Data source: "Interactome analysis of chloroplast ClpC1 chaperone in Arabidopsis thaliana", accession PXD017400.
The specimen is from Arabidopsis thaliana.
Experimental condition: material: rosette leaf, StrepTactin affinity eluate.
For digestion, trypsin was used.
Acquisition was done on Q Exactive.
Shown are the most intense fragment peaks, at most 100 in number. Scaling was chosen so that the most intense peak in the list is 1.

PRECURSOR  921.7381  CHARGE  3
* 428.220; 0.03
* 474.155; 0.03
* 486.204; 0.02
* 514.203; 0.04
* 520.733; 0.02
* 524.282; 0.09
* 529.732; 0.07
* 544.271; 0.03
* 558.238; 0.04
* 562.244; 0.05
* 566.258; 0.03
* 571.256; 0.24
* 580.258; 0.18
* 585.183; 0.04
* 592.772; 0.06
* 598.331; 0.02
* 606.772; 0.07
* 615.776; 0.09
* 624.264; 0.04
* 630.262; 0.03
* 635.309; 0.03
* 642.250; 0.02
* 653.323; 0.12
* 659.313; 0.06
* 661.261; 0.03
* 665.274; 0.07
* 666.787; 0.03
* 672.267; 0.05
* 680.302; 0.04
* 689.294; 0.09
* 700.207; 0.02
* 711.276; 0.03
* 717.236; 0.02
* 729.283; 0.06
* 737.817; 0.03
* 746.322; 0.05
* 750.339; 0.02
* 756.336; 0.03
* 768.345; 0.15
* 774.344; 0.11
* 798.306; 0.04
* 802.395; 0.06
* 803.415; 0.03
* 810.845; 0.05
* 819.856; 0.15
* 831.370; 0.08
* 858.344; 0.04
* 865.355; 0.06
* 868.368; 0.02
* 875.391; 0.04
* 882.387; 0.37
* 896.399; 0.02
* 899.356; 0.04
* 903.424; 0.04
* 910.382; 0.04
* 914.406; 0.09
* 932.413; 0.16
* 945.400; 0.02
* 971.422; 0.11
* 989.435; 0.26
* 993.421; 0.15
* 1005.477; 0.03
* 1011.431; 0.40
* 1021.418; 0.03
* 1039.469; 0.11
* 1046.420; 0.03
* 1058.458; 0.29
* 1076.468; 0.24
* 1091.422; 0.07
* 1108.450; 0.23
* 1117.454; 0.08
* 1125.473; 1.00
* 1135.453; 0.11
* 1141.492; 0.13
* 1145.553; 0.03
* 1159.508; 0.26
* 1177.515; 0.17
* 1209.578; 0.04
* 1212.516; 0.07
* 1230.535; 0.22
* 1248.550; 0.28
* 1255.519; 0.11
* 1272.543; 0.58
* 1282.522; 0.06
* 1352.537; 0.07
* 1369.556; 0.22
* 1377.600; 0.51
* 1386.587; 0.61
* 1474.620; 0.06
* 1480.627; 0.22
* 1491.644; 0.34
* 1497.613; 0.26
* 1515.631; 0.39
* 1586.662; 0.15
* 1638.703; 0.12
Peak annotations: y5 (653.32), y6 +D (768.35), y7 +N (882.39), y8 +E (1011.43), y9 +N (1125.47), y10 +F (1272.54), y11 +N (1386.59), y12 +E (1515.63), y13 +A (1586.66), b6 (659.31), b7 +D (774.34), b8 +G (831.37), b9 +T (932.41), b10 +G (989.44), b11 +S (1076.47), b12 +T (1177.52), b13 +A (1248.55), b14 +E (1377.60), b14(2+) (689.29), b15 +N (1491.64), b15(2+) (746.32), b16 +F (1638.70), b16(2+) (819.86), y5-18 (635.31), y6-18 (750.34), y7-17 (865.36), y8-18 (993.42), y9-17 (1108.45), y10-17 (1255.52), y11-17 (1369.56), y12-18 (1497.61), b7-18 (756.34), b9-18 (914.41), b10-18 (971.42), b11-18 (1058.46), b11-18(2+) (529.73), b12-18 (1159.51), b12-18(2+) (580.26), b13-18 (1230.54), b13-18(2+) (615.78), b14-18(2+) (680.30), b15-17 (1474.62), b15-17(2+) (737.82), b16-18(2+) (810.85), b17-17(2+) (868.37)
Sequences that fit:
* LFSSHSDGTGSTAENFNENDEDYVK: fairly high, 90%
Molecular formula: C116H167N31O48 | Calculated monoisotopic mass: 2762.1580 Da | Precursor mass error: +12.5 ppm | Observed mass: 2762.192 Da | Specificity: one end was not made by the enzyme